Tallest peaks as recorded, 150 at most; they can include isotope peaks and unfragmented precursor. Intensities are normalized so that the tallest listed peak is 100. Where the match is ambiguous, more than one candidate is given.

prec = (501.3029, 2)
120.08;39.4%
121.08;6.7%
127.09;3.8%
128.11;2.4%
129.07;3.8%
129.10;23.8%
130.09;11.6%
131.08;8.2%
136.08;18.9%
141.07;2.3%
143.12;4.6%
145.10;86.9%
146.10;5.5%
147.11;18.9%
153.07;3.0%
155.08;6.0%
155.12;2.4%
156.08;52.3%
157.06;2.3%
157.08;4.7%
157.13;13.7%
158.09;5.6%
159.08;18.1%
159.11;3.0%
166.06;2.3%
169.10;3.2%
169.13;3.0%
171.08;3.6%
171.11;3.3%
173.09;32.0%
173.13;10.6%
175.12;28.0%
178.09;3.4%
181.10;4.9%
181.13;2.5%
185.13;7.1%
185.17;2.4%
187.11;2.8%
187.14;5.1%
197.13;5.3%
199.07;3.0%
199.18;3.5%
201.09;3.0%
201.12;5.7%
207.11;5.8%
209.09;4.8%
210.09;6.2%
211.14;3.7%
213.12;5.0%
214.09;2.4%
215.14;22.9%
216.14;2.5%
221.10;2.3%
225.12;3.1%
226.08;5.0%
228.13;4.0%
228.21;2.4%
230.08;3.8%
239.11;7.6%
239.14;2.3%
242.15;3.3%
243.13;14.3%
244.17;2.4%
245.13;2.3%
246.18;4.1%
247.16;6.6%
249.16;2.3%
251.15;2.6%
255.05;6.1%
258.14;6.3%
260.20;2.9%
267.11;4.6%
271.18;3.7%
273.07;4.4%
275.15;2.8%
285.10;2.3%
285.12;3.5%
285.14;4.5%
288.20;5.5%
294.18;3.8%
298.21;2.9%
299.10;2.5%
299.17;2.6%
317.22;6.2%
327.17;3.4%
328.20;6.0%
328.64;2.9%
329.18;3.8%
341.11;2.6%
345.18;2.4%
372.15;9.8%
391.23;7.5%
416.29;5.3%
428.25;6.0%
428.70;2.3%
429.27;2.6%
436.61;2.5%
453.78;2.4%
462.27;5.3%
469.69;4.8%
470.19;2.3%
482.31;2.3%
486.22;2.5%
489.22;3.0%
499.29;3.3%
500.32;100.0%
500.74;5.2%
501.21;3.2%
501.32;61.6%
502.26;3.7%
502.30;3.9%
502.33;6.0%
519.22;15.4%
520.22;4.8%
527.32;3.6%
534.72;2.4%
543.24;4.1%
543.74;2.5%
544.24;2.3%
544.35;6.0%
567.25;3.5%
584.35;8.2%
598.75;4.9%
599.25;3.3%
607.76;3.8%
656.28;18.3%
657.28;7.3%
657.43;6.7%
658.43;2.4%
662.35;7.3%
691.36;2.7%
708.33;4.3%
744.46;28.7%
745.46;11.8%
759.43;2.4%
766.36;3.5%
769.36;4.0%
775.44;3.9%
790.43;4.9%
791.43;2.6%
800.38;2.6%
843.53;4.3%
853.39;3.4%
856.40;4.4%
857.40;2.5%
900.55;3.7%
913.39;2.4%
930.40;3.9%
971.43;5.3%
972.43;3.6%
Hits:
* TGVSIQVAVK [almost certain, 99%]
PTMs: none | Mass error: -0.4 ppm | Intensity explained: 15% | Cleavages seen: 9 of 9 | Protein match: Receptor-type tyrosine-protein kinase FLT3 (FLT3, P36888) | Position in protein: 635-644 | Taxon: Homo sapiens | Residues the ladder does not order: none
Annotated peaks:
744.46: y7+
129.10: y1-H2O+
147.11: y1+
159.08: b2+
745.46: y7+ isotope
130.09: y1-NH3+
131.08: a2+
657.43: y6+
258.14: b3+
317.22: y3+
544.35: y5+
416.29: y4+
843.53: y8+
246.18: y2+
900.55: y9+
527.32: y5-NH3+
327.17: b4-H2O+
345.18: b4+
658.43: y6+ isotope
141.07: b2-H2O+

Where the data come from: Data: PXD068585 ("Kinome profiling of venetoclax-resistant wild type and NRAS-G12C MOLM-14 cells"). Sample source (organism): Homo sapiens. Conditions of this sample: strain: MOLM-14; material: cells; genotype: NRAS G12C; extract: multiplexed kinase inhibitor bead enrichment. Enzymatic digestion was performed using trypsin. The fragmentation method was HCD, and the measurements were made on Q Exactive HF.